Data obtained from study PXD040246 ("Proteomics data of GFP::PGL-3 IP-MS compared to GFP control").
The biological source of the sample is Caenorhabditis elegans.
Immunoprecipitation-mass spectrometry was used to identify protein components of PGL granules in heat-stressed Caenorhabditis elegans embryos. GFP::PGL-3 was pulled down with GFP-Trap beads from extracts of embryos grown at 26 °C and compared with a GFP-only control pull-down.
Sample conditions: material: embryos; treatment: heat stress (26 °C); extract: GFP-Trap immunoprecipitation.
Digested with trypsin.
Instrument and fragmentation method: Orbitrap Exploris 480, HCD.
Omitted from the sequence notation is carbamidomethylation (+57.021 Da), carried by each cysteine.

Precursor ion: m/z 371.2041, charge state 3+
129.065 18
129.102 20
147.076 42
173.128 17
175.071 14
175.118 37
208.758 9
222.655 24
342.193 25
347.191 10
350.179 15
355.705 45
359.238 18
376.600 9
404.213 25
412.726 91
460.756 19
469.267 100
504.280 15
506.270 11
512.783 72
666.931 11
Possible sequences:
1. SSLNHELRR (99%)
PTMs: none
Matched intensity: 78%
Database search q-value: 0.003
Precursor neutral mass: 1110.590 Da
Residues whose order the peaks leave open: H5-E6, L7-R8
Matched peaks:
- y7++, 469.267
- y6++, 412.726
- y8++, 512.783
- y5++, 355.705
- a2+, 147.076
- y1+, 175.118
- y6-NH3++, 404.213
- y8+++, 342.193
- y3++, 222.655
- y7-NH3++, 460.756
- b2+, 175.071
- y5-NH3++, 347.191